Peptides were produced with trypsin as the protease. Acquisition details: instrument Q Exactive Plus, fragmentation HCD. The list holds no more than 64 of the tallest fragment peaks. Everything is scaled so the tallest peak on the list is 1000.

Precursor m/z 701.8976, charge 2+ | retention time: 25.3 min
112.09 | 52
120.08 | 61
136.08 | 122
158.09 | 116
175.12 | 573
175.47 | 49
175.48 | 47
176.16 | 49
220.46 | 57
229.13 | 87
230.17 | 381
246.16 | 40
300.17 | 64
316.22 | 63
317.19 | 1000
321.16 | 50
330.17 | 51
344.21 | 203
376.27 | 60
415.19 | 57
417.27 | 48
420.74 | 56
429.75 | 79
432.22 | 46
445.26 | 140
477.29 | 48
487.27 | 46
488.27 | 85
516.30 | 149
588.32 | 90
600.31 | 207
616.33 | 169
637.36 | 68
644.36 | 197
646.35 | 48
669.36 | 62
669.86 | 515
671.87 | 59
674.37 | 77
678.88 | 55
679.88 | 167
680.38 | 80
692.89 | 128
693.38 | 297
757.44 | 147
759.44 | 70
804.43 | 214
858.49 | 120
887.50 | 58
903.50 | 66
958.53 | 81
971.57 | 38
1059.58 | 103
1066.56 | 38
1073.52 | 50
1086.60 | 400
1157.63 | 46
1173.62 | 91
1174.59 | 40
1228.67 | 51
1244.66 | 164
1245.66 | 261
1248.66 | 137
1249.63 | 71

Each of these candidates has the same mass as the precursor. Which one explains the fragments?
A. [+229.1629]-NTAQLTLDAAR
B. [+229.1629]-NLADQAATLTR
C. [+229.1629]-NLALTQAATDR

Choose A, [+229.1629]-NTAQLTLDAAR.

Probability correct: 99%
Assignments: 317.19: y3 | 175.12: y1 | 1086.60: b8 | 230.17: tag ion | 693.38: precursor-NH3^2 | 344.21: b1 | 644.36: b4 | 516.30: b3 | 757.44: b5 | 445.26: b2 | 692.89: precursor-H2O^2 | 858.49: b6 | 158.09: y1-NH3 | 1059.58: y10 | 229.13: y2-NH3 | 958.53: y9 | 759.44: y7 | 300.17: y3-NH3 | 316.22: a1 | 887.50: y8 | 415.19: y4-NH3 | 112.09: R-NH3 immonium | 1228.67: b10 | 330.17: int. TLD | 646.35: y6 | 417.27: a2 | 432.22: y4 | 1157.63: b9 | 246.16: y2 | 971.57: b7